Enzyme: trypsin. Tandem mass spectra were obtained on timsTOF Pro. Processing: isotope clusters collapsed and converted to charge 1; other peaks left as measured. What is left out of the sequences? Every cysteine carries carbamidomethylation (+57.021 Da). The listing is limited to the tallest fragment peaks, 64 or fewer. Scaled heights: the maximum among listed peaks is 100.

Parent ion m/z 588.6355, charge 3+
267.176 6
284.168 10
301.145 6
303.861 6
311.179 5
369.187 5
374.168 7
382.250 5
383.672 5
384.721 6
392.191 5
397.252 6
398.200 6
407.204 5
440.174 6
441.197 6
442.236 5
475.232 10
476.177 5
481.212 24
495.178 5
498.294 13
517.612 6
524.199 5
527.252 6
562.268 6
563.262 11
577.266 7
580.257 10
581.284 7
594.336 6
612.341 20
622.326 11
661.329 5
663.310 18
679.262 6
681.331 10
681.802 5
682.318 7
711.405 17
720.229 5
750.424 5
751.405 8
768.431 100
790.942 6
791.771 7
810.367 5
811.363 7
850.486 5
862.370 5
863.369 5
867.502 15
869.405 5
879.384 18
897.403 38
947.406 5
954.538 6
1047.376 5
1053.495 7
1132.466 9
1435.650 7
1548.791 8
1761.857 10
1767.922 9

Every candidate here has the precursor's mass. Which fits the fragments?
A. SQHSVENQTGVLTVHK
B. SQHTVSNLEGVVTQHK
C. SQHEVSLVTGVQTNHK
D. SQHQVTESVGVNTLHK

Choice D, SQHQVTESVGVNTLHK. How many b and y ions does each candidate match? 2 for A, 8 for B, 2 for C and 16 for D.

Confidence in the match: secure, 99%
Interpreted peaks: {"y2": 284.168, "y7++": 384.721, "y3": 397.252, "b4": 481.212, "y4": 498.294, "b10++": 527.252, "b5-H2O": 562.268, "b5-NH3": 563.262, "y5-H2O": 594.336, "y5": 612.341, "b6-H2O": 663.310, "b6": 681.331, "y6": 711.405, "y7-H2O": 750.424, "y7-NH3": 751.405, "y7": 768.431, "b7": 810.367, "y8-NH3": 850.486, "y8": 867.502, "a8": 869.405, "b8-H2O": 879.384, "b8": 897.403, "y9": 954.538, "b10": 1053.495, "y14": 1548.791}